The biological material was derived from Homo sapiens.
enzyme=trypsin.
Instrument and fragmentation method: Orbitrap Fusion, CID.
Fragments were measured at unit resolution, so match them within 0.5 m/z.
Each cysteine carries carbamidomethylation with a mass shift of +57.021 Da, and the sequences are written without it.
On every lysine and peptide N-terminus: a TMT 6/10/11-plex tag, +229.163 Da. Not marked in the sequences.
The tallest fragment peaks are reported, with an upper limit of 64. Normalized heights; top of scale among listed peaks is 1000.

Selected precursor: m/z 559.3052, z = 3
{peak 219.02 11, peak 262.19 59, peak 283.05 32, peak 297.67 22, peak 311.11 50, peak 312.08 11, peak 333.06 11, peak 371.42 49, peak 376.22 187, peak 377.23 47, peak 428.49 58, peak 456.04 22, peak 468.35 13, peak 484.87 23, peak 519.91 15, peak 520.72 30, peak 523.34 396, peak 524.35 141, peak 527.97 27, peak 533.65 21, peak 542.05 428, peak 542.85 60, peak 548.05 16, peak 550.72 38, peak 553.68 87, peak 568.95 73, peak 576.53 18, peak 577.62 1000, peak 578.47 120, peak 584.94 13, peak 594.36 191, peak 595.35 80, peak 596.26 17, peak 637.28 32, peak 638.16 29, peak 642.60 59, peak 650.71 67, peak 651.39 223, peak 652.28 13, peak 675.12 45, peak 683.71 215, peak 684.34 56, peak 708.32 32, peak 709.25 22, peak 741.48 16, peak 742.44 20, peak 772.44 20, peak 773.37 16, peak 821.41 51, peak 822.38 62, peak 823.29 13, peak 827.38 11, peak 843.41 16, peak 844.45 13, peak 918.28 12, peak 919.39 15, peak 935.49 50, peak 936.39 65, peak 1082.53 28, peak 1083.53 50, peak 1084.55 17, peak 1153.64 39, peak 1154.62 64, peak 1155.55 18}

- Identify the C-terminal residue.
  Lysine (K).

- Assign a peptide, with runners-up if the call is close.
  YERCLMAFK 90%

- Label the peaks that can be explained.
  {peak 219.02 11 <none>, peak 262.19 59 <none>, peak 283.05 32 <none>, peak 297.67 22 <y3 2+>, peak 311.11 50 <none>, peak 312.08 11 <none>, peak 333.06 11 <none>, peak 371.42 49 <none>, peak 376.22 187 <y1>, peak 377.23 47 <y1 13C>, peak 428.49 58 <none>, peak 456.04 22 <none>, peak 468.35 13 <none>, peak 484.87 23 <none>, peak 519.91 15 <none>, peak 520.72 30 <none>, peak 523.34 396 <y2>, peak 524.35 141 <y2 13C>, peak 527.97 27 <none>, peak 533.65 21 <none>, peak 542.05 428 <b6 2+>, peak 542.85 60 <none>, peak 548.05 16 <none>, peak 550.72 38 <none>, peak 553.68 87 <parent-H2O 3+>, peak 568.95 73 <none>, peak 576.53 18 <none>, peak 577.62 1000 <b7 2+ or y7 2+>, peak 578.47 120 <none>, peak 584.94 13 <none>, peak 594.36 191 <y3>, peak 595.35 80 <y3 13C>, peak 596.26 17 <none>, peak 637.28 32 <none>, peak 638.16 29 <none>, peak 642.60 59 <none>, peak 650.71 67 <none>, peak 651.39 223 <none>, peak 652.28 13 <none>, peak 675.12 45 <none>, peak 683.71 215 <none>, peak 684.34 56 <none>, peak 708.32 32 <none>, peak 709.25 22 <none>, peak 741.48 16 <none>, peak 742.44 20 <none>, peak 772.44 20 <none>, peak 773.37 16 <none>, peak 821.41 51 <none>, peak 822.38 62 <none>, peak 823.29 13 <none>, peak 827.38 11 <none>, peak 843.41 16 <none>, peak 844.45 13 <none>, peak 918.28 12 <none>, peak 919.39 15 <none>, peak 935.49 50 <none>, peak 936.39 65 <none>, peak 1082.53 28 <b6>, peak 1083.53 50 <none>, peak 1084.55 17 <none>, peak 1153.64 39 <b7>, peak 1154.62 64 <y7>, peak 1155.55 18 <y7 13C>}

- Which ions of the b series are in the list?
  b6 and b7.